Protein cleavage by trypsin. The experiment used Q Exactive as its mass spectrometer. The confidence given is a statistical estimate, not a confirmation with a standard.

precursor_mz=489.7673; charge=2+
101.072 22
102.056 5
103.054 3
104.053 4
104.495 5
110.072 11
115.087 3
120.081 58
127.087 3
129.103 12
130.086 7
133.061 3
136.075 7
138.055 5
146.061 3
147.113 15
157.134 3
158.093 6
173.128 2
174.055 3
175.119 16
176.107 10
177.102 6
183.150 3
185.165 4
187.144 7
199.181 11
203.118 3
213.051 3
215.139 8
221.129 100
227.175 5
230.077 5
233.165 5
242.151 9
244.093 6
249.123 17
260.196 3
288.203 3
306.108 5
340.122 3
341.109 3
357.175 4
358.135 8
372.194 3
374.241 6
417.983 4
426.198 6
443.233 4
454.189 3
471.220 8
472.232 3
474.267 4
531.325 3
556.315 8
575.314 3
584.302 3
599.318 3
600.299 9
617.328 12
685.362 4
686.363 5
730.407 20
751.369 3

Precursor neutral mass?
977.520 Da. Working: subtract the proton mass 1.00728 from the m/z, then multiply by 2.

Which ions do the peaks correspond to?
221.129 a2; 120.081 immonium F; 101.072 immonium Q; 730.407 y6; 249.123 b2; 147.113 y1; 617.328 y5; 129.103 y1-H2O; 600.299 y5-NH3; 242.151 internal LQ; 358.135 internal QDN; 471.220 internal LQDN; 130.086 y1-NH3; 374.241 y3; 244.093 internal QD; 230.077 internal DN; 357.175 internal LQD; 599.318 y5-H2O; 260.196 y2

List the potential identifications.
TFLQDNIK
Assignment confidence: 99%